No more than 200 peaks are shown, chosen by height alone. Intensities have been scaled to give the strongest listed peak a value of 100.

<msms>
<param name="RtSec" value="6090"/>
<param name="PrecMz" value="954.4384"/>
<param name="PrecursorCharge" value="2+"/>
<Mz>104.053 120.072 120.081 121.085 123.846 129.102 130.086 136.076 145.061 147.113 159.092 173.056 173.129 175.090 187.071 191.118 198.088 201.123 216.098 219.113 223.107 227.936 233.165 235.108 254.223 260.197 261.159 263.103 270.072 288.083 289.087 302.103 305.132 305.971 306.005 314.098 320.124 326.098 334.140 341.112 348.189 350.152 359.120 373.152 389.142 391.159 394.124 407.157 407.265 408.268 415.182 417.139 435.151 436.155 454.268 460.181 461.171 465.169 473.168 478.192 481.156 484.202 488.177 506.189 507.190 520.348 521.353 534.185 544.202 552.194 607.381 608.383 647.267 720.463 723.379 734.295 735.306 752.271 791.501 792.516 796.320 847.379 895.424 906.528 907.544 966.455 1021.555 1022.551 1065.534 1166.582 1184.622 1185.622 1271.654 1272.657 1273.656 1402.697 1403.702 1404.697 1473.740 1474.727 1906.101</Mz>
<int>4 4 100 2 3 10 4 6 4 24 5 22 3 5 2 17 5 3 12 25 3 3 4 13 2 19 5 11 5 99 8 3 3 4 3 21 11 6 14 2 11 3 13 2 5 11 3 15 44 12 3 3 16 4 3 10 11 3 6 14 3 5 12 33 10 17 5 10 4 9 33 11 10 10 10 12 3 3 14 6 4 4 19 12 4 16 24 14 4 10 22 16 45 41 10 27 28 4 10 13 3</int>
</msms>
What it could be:
* DGDFAMSYDDALSIFLK: 99%
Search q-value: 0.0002 | Protein match: Peroxiredoxin (cotE, Q18BV5) | Position in protein: 646-662 | Organism: Clostridioides difficile | Order not fixed by the main ion series: D1-G2
Peaks accounted for: y1 +K 147.113; y2 +L 260.197; y3 +F 407.265; y4 +I 520.348; y5 +S 607.381; y6 +L 720.463; y7 +A 791.501; y8 +D 906.528; y9 +D 1021.555; y10 +Y 1184.622; y11 +S 1271.654; y12 +M 1402.697; y13 +A 1473.740; b2 +DG 173.056; b3 +D 288.083; b4 +F 435.151; b5 +A 506.189; y1-H2O 129.102; y1-NH3 130.086; b3-H2O 270.072; b4-H2O 417.139; b5-H2O 488.177; a2 145.061; a4 407.157; a5 478.192; LS-CO internal 173.129; DA internal 187.071; FA-CO internal 191.118; LS internal 201.123; FA internal 219.113; IF-CO internal 233.165; DF-CO internal 235.108; IF internal 261.159; DF internal 263.103; GDF internal 320.124; DFA internal 334.140; SIF internal 348.189; FAM internal 350.152; GDFA internal 391.159; YDD internal 394.124; DDAL internal 415.182; SYDD internal 481.156; immonium M 104.053; immonium F 120.081; immonium Y 136.076; immonium F isotope 121.085; b3 isotope 289.087; y3 isotope 408.268; b4 isotope 436.155; b5 isotope 507.190; y4 isotope 521.353; y5 isotope 608.383; y9 isotope 1022.551; y10 isotope 1185.622; y11 isotope 1272.657; y11 2nd isotope 1273.656; y12 isotope 1403.702; y12 2nd isotope 1404.697

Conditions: Organism: Clostridioides difficile 630. Sample details: strain: 630; material: spores; extract: total spore proteins, urea 8 M. The proteins underwent trypsin digestion. Which instrument and fragmentation? Q Exactive HF and HCD.